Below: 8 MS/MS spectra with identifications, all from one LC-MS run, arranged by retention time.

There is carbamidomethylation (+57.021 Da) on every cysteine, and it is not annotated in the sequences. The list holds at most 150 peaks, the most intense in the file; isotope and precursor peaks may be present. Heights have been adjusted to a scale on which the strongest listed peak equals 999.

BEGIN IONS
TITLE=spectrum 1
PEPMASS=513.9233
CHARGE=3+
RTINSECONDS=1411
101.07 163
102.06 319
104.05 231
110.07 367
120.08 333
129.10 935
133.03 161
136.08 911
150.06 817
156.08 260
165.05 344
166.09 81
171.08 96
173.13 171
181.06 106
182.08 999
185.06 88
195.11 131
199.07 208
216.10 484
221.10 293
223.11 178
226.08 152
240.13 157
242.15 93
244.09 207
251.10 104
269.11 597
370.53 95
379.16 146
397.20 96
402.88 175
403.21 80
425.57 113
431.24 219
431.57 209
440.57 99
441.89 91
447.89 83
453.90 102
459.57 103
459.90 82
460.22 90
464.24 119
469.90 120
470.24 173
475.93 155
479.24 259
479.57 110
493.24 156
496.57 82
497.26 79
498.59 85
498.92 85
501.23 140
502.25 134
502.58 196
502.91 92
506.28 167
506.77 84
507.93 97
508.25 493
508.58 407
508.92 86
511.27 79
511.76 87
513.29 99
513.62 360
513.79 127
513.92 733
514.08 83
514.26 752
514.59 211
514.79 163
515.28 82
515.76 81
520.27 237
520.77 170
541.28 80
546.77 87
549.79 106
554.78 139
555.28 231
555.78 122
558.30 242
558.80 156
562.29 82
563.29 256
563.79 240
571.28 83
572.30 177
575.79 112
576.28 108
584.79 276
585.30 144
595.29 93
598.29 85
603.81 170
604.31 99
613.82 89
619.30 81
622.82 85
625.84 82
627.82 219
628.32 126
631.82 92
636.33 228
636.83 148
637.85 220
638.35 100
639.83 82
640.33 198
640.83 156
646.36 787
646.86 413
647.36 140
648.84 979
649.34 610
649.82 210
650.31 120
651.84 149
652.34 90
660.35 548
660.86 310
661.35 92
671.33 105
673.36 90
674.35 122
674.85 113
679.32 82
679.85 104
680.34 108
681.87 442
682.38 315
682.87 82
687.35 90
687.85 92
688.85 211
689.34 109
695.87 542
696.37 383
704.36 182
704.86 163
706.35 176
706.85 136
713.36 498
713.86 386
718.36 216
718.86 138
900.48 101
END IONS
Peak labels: 101.07 is imm(Q); 102.06 is imm(E); 104.05 is imm(M); 136.08 is imm(Y); 182.08 is y1; 216.10 is a2; 226.08 is b2-H2O; 244.09 is b2; 251.10 is y2-H2O; 269.11 is y2; 379.16 is y3-H2O; 501.23 is b4; 508.25 is prec-NH3 3+; 508.58 is prec-NH3 3+ 13C; 508.92 is prec-NH3 3+ 13C2; 511.27 is y8-H2O 2+; 511.76 is y8-NH3 2+; 513.92 is prec 3+; 514.26 is prec 3+ 13C; 514.59 is prec 3+ 13C2; 515.76 is b8 2+; 520.27 is y8 2+; 520.77 is y8 2+ 13C; 563.29 is b9-H2O 2+; 563.79 is b9-H2O 2+ 13C; 572.30 is b9 2+; 575.79 is y9-H2O 2+; 576.28 is y9-NH3 2+; 584.79 is y9 2+; 585.30 is y9 2+ 13C; 627.82 is b10-NH3 2+; 628.32 is b10-NH3 2+ 13C; 636.33 is b10 2+; 636.83 is b10 2+ 13C; 639.83 is y10-H2O 2+; 640.33 is y10-NH3 2+; 640.83 is y10-NH3 2+ 13C; 648.84 is y10 2+; 649.34 is y10 2+ 13C; 671.33 is b11-NH3 2+; 679.85 is b11 2+; 704.36 is y11-H2O 2+; 704.86 is y11-H2O 2+ 13C; 713.36 is y11 2+; 713.86 is y11 2+ 13C
Proposed peptide: NEKEMRNKLQSY [99%]

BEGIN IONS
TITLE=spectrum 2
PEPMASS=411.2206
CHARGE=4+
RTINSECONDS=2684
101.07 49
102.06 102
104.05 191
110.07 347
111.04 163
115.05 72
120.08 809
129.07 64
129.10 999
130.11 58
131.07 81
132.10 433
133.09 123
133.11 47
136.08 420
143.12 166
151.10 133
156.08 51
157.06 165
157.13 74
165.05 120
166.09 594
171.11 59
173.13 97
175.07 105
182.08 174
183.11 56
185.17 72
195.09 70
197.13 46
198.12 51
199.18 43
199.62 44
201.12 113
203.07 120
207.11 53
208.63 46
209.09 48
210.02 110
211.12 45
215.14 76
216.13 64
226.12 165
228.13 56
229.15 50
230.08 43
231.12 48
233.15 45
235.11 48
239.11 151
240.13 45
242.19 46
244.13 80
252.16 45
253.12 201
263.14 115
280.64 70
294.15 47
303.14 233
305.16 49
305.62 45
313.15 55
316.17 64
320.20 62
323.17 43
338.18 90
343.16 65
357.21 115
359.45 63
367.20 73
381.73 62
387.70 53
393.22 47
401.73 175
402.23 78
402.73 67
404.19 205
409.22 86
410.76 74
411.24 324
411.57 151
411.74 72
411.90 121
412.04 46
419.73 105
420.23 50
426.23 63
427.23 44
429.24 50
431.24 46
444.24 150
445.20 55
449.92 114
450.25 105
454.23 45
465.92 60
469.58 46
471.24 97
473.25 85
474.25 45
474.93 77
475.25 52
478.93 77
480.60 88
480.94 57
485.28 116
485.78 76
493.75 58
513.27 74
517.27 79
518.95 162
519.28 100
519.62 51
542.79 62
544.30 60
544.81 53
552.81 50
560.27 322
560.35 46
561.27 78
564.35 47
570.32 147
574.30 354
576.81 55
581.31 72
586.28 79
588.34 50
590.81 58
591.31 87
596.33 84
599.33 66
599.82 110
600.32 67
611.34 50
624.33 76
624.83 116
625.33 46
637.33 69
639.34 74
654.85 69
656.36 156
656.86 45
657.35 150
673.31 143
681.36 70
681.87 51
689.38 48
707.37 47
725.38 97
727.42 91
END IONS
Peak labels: 102.06 is imm(E); 104.05 is imm(M); 110.07 is imm(H); 132.10 is y1; 133.11 is y1 13C; 166.09 is b3 2+; 175.07 is a2; 203.07 is b2; 263.14 is y2; 313.15 is b3-H2O; 343.16 is int. LND; 419.73 is y7-H2O 2+; 420.23 is y7-H2O 2+ 13C; 426.23 is b4-H2O; 444.24 is b4; 471.24 is y4; 480.60 is y12 3+; 480.94 is y12 3+ 13C; 485.28 is y8 2+; 485.78 is y8 2+ 13C; 513.27 is b9-H2O 2+; 518.95 is y13 3+; 519.28 is y13 3+ 13C; 519.62 is y13 3+ 13C2; 542.79 is y9 2+; 590.81 is y10-H2O 2+; 591.31 is y10-NH3 2+; 599.33 is y5; 599.82 is y10 2+; 600.32 is y10 2+ 13C; 654.85 is b11 2+; 656.36 is y11 2+; 656.86 is y11 2+ 13C; 673.31 is b6; 681.36 is b12-H2O 2+; 681.87 is b12-H2O 2+ 13C; 727.42 is y6
Proposed peptide: SDKLNDLEKKHAML [99%]

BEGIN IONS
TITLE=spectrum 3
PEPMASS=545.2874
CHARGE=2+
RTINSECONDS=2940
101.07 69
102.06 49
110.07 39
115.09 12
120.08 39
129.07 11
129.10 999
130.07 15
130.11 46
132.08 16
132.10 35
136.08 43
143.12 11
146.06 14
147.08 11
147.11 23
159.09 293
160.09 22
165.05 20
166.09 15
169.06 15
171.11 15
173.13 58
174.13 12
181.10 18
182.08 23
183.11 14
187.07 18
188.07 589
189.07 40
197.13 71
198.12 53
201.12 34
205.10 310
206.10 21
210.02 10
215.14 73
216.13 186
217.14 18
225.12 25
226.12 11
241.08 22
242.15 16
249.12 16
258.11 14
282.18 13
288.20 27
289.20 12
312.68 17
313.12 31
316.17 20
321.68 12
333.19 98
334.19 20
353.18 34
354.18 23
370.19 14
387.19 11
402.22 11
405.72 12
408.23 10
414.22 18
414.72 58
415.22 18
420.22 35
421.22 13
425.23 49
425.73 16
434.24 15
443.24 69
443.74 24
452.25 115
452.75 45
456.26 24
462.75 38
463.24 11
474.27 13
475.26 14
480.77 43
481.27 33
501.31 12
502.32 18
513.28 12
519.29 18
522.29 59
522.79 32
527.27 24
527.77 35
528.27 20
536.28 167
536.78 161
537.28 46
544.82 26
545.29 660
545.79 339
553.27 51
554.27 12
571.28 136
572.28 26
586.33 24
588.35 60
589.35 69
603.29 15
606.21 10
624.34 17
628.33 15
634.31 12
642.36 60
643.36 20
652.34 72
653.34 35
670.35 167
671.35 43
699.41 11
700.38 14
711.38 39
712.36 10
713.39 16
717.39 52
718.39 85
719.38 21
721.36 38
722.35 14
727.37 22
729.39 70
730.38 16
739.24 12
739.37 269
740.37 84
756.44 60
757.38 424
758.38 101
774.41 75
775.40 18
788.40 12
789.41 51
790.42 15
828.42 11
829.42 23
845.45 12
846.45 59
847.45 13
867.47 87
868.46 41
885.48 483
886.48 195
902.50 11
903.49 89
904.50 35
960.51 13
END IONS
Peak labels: 102.06 is a1; 143.12 is int. GI-CO; 159.09 is imm(W); 160.09 is imm(W) 13C; 169.06 is b2-H2O; 171.11 is int. GI; 187.07 is b2; 198.12 is int. SK-H2O; 205.10 is y1; 206.10 is y1 13C; 216.13 is int. SK; 217.14 is int. SK 13C; 316.17 is y2-NH3; 333.19 is y2; 334.19 is y2 13C; 370.19 is b7-H2O 2+; 402.22 is y3-H2O; 420.22 is y3; 421.22 is y3 13C; 434.24 is b8-H2O 2+; 443.24 is b8 2+; 443.74 is b8 2+ 13C; 456.26 is b4; 480.77 is y8 2+; 481.27 is y8 2+ 13C; 519.29 is y4; 536.28 is prec-H2O 2+; 545.29 is prec 2+; 545.79 is prec 2+ 13C; 553.27 is b5-H2O; 554.27 is b5-H2O 13C; 571.28 is b5; 572.28 is b5 13C; 634.31 is y5; 642.36 is a6; 643.36 is a6 13C; 652.34 is b6-H2O; 670.35 is b6; 671.35 is b6 13C; 729.39 is a7; 739.37 is b7-H2O; 740.37 is b7-H2O 13C; 757.38 is b7; 758.38 is b7 13C; 867.47 is b8-H2O; 868.46 is b8-H2O 13C; 885.48 is b8; 886.48 is b8 13C
Proposed peptide: EGIRDVSKW [99%]

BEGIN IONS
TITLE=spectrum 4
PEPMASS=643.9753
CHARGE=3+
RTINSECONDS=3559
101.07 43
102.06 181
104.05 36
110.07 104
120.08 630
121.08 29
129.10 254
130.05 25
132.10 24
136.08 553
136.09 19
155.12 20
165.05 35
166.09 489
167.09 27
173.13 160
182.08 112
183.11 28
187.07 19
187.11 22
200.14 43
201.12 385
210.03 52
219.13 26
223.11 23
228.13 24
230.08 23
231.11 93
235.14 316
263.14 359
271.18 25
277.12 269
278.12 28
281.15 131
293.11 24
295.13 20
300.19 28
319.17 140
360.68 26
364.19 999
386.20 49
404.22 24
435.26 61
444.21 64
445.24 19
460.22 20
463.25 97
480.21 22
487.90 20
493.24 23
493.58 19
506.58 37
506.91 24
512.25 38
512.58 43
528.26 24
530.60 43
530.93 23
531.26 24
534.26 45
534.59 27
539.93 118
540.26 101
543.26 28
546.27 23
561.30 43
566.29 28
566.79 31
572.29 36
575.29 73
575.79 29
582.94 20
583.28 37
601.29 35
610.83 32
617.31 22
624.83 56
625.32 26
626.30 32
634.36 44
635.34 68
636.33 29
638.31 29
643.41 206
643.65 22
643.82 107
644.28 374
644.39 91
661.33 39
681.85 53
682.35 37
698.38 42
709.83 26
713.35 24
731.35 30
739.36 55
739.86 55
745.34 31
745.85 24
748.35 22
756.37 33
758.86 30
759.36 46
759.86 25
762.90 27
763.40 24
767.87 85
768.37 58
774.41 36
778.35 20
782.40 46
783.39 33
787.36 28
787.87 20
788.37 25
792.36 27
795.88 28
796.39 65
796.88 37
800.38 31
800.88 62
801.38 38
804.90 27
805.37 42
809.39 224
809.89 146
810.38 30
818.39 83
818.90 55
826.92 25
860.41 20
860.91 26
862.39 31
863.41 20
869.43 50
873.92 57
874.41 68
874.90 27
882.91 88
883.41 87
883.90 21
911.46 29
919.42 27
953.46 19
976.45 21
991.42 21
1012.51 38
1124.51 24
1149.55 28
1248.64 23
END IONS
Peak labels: 101.07 is imm(Q); 102.06 is imm(E); 110.07 is imm(H); 120.08 is imm(F); 121.08 is imm(F) 13C; 166.09 is y1; 167.09 is y1 13C; 183.11 is b2-NH3; 200.14 is b2; 271.18 is b3; 277.12 is y2-H2O; 278.12 is y2-H2O 13C; 295.13 is y2; 386.20 is b4; 566.29 is b10-H2O 2+; 566.79 is b10-NH3 2+; 575.29 is b10 2+; 575.79 is b10 2+ 13C; 624.83 is b11 2+; 626.30 is y11-H2O 2+; 661.33 is b6; 681.85 is b12 2+; 682.35 is b12 2+ 13C; 739.36 is b13 2+; 739.86 is b13 2+ 13C; 758.86 is b14-H2O 2+; 759.36 is b14-NH3 2+; 759.86 is b14-NH3 2+ 13C; 767.87 is b14 2+; 768.37 is b14 2+ 13C; 774.41 is b7; 809.39 is b15-H2O 2+; 809.89 is b15-H2O 2+ 13C; 818.39 is b15 2+; 818.90 is b15 2+ 13C; 873.92 is b16-H2O 2+; 874.41 is b16-NH3 2+; 882.91 is b16 2+; 883.41 is b16 2+ 13C; 911.46 is b8; 1012.51 is b9; 1248.64 is b11
Proposed peptide: KAADFQLHTHVNDGTEF [99%]

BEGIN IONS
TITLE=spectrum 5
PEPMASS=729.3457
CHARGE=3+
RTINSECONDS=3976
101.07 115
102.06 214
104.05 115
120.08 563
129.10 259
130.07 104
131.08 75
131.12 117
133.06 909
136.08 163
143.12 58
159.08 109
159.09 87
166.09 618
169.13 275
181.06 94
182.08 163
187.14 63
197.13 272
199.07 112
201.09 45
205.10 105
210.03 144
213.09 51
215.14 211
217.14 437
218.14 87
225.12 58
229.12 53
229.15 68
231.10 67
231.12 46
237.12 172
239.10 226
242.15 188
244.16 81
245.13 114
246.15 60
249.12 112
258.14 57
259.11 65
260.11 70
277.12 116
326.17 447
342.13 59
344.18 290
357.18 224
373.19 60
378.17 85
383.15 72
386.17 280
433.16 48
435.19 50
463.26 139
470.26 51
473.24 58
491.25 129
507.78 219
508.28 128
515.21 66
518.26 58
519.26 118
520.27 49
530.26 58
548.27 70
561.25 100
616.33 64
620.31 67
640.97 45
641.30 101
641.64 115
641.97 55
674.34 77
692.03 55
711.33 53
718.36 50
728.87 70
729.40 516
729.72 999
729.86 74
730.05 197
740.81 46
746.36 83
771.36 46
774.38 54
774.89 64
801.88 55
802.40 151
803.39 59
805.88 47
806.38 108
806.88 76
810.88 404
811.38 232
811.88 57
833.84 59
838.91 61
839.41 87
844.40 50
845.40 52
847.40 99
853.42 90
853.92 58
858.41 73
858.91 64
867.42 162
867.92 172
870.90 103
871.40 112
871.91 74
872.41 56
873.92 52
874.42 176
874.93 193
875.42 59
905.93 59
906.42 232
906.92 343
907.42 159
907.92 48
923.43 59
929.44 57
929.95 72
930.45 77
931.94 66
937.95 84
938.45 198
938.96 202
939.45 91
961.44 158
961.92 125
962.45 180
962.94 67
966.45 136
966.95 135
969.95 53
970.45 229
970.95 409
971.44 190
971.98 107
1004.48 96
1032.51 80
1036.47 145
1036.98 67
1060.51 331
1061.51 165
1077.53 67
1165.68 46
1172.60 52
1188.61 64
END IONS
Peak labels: 102.06 is imm(E); 104.05 is imm(M); 120.08 is imm(F); 166.09 is y1; 217.14 is a2; 218.14 is a2 13C; 237.12 is y2; 245.13 is b2; 433.16 is int. SSEE; 435.19 is y4-H2O; 548.27 is y5-H2O; 718.36 is b6; 746.36 is b13 2+; 801.88 is b14-H2O 2+; 810.88 is b14 2+; 811.38 is b14 2+ 13C; 811.88 is b14 2+ 13C2; 847.40 is b7; 858.41 is b15-H2O 2+; 858.91 is b15-H2O 2+ 13C; 867.42 is b15 2+; 867.92 is b15 2+ 13C; 923.43 is b16-NH3 2+; 931.94 is b16 2+; 961.44 is b8; 962.45 is y17-H2O 2+; 962.94 is y17-H2O 2+ 13C; 966.45 is b17-H2O 2+; 966.95 is b17-H2O 2+ 13C; 1032.51 is a9; 1060.51 is b9; 1061.51 is b9 13C
Proposed peptide: MISRETENVKSSEEIESAF [99%]

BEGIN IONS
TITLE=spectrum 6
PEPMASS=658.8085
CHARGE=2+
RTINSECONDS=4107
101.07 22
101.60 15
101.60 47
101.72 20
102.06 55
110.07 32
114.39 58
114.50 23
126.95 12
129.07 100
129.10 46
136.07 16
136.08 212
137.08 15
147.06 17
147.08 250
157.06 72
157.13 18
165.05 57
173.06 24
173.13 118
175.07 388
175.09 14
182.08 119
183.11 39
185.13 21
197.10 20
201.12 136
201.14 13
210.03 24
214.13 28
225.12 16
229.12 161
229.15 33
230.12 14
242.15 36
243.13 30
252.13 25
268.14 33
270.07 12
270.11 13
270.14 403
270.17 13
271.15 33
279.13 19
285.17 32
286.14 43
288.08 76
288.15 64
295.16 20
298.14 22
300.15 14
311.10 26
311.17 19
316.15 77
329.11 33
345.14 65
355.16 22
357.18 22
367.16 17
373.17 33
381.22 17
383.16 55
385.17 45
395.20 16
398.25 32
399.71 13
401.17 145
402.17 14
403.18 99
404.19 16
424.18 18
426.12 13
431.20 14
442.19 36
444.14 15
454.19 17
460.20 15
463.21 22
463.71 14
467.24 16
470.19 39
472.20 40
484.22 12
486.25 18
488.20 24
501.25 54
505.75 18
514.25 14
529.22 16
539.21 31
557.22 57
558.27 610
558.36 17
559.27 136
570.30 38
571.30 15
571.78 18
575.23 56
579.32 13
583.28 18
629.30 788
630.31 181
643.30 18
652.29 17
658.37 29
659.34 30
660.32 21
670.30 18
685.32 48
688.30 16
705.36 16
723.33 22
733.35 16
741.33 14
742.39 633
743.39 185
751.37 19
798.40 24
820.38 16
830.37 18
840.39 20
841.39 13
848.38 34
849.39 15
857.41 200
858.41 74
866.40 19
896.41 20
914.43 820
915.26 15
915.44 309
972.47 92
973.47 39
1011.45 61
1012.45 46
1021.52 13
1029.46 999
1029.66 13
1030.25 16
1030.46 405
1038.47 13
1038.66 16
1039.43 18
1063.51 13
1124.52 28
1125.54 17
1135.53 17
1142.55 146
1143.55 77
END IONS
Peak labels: 101.07 is int. AG-CO; 129.07 is int. AG; 136.08 is imm(Y); 137.08 is imm(Y) 13C; 147.08 is a2; 157.06 is b2-H2O; 157.13 is int. LA-CO; 173.06 is int. DG; 173.13 is int. SL-CO; 175.07 is b2; 182.08 is y1; 183.11 is int. SL-H2O; 185.13 is int. LA; 201.12 is int. SL; 214.13 is int. GR; 229.12 is int. LD; 230.12 is int. LD 13C; 242.15 is int. LAG; 270.14 is b3-H2O; 271.15 is b3-H2O 13C; 285.17 is int. AGR; 286.14 is int. LDG; 288.08 is int. DGD; 288.15 is b3; 298.14 is int. SLD-H2O; 300.15 is int. DLA; 316.15 is int. SLD; 345.14 is y2; 357.18 is int. GDLA; 373.17 is int. SLDG; 385.17 is b4-H2O; 398.25 is int. LAGR; 401.17 is int. LDGD; 402.17 is int. LDGD 13C; 403.18 is b4; 404.19 is b4 13C; 442.19 is b5-H2O; 460.20 is b5; 484.22 is y3-NH3; 501.25 is y3; 557.22 is b6-H2O; 558.27 is y4; 559.27 is y4 13C; 571.78 is y10 2+; 575.23 is b6; 629.30 is y5; 630.31 is y5 13C; 670.30 is b7-H2O; 742.39 is y6; 743.39 is y6 13C; 840.39 is y7-NH3; 841.39 is y7-NH3 13C; 857.41 is y7; 858.41 is y7 13C; 914.43 is y8; 915.44 is y8 13C; 972.47 is b10; 973.47 is b10 13C; 1011.45 is y9-H2O; 1012.45 is y9-H2O 13C; 1029.46 is y9; 1030.46 is y9 13C; 1135.53 is b11; 1142.55 is y10; 1143.55 is y10 13C
Proposed peptide: SSLDGDLAGRYY [99%]

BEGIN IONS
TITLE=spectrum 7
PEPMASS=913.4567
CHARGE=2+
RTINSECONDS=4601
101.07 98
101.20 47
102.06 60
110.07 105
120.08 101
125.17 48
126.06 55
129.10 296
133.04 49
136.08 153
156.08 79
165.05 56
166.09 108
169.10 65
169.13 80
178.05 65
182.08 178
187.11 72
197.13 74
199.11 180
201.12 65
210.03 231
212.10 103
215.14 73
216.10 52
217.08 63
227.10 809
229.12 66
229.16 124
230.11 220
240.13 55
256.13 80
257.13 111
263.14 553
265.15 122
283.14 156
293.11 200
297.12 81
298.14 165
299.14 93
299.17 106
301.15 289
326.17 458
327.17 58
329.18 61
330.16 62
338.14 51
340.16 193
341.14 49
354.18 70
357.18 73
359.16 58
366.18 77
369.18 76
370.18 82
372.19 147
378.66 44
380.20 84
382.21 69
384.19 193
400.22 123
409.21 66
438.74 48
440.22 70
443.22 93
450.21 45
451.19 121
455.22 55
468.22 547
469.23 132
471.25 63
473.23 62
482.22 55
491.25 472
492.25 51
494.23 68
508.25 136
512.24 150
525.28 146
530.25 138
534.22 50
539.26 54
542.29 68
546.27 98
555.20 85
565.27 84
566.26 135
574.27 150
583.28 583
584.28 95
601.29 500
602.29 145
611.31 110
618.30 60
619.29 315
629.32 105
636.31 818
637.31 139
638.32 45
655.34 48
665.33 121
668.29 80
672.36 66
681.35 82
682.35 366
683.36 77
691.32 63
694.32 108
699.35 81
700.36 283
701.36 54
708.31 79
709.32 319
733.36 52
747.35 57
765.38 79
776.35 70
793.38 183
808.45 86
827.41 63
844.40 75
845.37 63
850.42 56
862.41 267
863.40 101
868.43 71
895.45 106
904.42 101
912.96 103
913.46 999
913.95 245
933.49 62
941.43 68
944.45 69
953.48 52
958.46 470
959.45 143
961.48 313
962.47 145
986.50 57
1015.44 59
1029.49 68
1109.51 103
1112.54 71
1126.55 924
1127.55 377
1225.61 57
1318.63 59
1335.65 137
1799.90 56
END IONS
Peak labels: 101.07 is imm(Q); 102.06 is imm(E); 120.08 is imm(F); 166.09 is y1; 212.10 is b3-H2O; 230.11 is b3; 265.15 is y2; 283.14 is b4-H2O; 299.17 is int. QAV; 301.15 is b4; 326.17 is int. PEV; 327.17 is int. PEV 13C; 340.16 is int. PNQ; 354.18 is int. QQP; 372.19 is int. AATQ; 384.19 is b5-H2O; 400.22 is int. TQAV; 468.22 is int. PNQQ; 473.23 is y4-H2O; 491.25 is y4; 492.25 is y4 13C; 508.25 is int. PAPNQ; 512.24 is b6-H2O; 530.25 is b6; 583.28 is b7-H2O; 601.29 is b7; 636.31 is int. PAPNQQ; 672.36 is a8; 682.35 is b8-H2O; 683.36 is b8-H2O 13C; 694.32 is int. PNQQPE; 700.36 is b8; 701.36 is b8 13C; 913.46 is prec 2+; 941.43 is y8-NH3; 958.46 is y8; 1029.49 is y9; 1109.51 is y10-NH3; 1126.55 is y10; 1127.55 is y10 13C; 1225.61 is y11; 1318.63 is b14-NH3; 1335.65 is b14
Proposed peptide: SAAATQAVPAPNQQPEVF [99%]

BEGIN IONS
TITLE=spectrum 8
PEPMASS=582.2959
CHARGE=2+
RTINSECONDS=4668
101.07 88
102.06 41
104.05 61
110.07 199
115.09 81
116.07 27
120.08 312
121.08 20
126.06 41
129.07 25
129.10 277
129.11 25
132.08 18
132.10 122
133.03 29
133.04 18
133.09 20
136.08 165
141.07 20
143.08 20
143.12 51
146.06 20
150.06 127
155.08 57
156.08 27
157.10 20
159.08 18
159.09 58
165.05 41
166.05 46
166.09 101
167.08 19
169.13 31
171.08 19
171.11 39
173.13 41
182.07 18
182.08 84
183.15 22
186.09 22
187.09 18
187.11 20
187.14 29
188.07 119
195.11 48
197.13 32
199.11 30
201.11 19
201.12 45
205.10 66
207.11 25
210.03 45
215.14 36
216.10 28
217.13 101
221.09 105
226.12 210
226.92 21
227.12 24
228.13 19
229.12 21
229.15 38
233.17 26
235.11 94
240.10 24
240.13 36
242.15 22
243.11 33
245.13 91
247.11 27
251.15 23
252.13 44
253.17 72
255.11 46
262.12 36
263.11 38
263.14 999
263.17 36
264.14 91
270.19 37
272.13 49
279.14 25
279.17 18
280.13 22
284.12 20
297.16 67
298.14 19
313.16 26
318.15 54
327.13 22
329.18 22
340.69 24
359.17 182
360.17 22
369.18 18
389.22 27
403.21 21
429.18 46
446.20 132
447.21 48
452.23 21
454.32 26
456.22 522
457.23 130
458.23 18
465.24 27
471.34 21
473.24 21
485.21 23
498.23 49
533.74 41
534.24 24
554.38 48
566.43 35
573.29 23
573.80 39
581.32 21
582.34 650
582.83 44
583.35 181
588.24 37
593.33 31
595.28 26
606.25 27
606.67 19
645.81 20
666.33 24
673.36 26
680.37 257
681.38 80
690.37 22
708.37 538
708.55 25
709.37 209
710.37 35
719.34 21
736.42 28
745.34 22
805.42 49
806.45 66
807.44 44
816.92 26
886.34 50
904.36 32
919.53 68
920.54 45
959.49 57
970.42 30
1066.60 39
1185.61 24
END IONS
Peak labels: 102.06 is imm(E); 159.09 is imm(W); 205.10 is y1; 252.13 is int. PPG; 255.11 is b2-NH3; 262.12 is y2; 272.13 is b2; 298.14 is b5 2+; 359.17 is y3; 360.17 is y3 13C; 403.21 is b7 2+; 456.22 is y4; 457.23 is y4 13C; 458.23 is y4 13C2; 498.23 is b4; 573.29 is prec-H2O 2+; 595.28 is b5; 680.37 is a6; 708.37 is b6; 709.37 is b6 13C; 710.37 is b6 13C2; 805.42 is b7; 959.49 is b9
Proposed peptide: DRPEPLPPGW [99%]

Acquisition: The sample is from Homo sapiens. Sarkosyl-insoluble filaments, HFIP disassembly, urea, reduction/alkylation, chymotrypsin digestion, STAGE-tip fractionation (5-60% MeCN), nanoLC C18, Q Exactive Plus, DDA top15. Experimental condition: material: prefrontal cortex, sarkosyl-insoluble filament extract; clinical group: FTLD-TDP type C; extract: sarkosyl-insoluble, chymotrypsin digest; fraction: 2. Cleaved with chymotrypsin. Fragmentation by HCD; spectra measured on Q Exactive Plus.